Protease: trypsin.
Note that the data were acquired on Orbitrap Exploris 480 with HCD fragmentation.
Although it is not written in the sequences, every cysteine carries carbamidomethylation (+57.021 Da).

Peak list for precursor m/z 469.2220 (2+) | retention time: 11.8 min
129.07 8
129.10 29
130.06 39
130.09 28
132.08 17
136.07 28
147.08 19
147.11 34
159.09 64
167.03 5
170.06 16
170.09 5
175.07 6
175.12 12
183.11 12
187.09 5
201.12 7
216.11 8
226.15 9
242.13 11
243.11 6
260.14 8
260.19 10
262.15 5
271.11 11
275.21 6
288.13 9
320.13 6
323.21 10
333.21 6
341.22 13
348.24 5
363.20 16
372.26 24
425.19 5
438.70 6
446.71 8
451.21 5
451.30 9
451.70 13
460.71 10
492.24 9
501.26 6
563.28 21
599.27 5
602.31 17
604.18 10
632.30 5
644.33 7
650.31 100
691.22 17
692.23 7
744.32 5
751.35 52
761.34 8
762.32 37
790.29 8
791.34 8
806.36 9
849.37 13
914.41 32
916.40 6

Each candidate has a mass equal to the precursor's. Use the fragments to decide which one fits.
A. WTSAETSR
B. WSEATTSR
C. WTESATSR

A. Matched b and y ions by option: 8 for A, 4 for B and 6 for C.

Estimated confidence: 99%
Fragment annotation: imm. W = 159.09 | y1 = 175.12 | a2 = 260.14 | y2 = 262.15 | b2 = 288.13 | y3 = 363.20 | precursor-17(2+) = 460.71 | y4 = 492.24 | y5 = 563.28 | y6-18 = 632.30 | y6 = 650.31 | y7 = 751.35